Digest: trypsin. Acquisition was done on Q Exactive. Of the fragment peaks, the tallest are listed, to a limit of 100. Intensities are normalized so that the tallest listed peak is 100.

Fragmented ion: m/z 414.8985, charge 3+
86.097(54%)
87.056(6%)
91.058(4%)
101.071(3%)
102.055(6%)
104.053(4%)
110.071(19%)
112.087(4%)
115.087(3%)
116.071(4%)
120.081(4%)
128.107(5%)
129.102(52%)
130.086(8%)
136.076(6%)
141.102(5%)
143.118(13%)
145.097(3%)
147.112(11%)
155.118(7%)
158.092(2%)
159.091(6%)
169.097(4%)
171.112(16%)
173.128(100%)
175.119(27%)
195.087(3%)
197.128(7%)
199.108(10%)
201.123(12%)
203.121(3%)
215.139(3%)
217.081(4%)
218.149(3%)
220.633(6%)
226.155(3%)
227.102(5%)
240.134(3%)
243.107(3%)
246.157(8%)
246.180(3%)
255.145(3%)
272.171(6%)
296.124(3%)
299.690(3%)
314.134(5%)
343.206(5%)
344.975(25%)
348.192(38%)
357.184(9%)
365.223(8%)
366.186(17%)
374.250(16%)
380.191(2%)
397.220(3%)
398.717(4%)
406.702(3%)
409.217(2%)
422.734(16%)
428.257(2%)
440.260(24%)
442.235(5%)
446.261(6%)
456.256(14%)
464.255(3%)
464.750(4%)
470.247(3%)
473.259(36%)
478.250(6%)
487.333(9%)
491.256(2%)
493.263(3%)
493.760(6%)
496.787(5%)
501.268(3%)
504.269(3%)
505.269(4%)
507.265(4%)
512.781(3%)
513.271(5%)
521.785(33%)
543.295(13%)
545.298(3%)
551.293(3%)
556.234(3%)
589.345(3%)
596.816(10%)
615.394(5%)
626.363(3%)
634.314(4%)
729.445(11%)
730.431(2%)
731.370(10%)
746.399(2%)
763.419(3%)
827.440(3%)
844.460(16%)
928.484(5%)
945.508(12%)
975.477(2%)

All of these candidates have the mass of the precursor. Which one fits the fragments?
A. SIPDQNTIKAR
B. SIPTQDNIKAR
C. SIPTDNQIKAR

C fits best. Match counts for b and y ions: 8 for A, 10 for B and 13 for C.

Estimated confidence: near certain
Labelled peaks: y1 at 175.119, y2 at 246.157, y3 at 374.250, y4 at 487.333, y5 at 615.394, y6 at 729.445, y6^2+ at 365.223, y7 at 844.460, y7^2+ at 422.734, y8 at 945.508, y8^2+ at 473.259, y9^2+ at 521.785, y9^3+ at 348.192, b2 at 201.123, y1-17 at 158.092, y5-17^2+ at 299.690, y7-17 at 827.440, y8-17 at 928.484, y8-18^2+ at 464.255, y8-17^2+ at 464.750, y9-18^2+ at 512.781, y9-17^2+ at 513.271, a2 at 173.128, precursor-17^3+ at 409.217, internal PT-28 at 171.112, internal PT at 199.108, internal TD at 217.081, internal NQ at 243.107, internal PTD-18 at 296.124, internal PTD at 314.134, internal PTDNQ at 556.234, L/I immonium at 86.097, N immonium at 87.056, Q immonium at 101.071, R-17 immonium at 112.087
Likely also present: RAEVLGHKTPEPAPR, 4+, precursor 415.23. Ions: y2 at 272.171, y3 at 343.206, y4 at 440.260, b4 at 456.256, b6 at 626.363, b7 at 763.419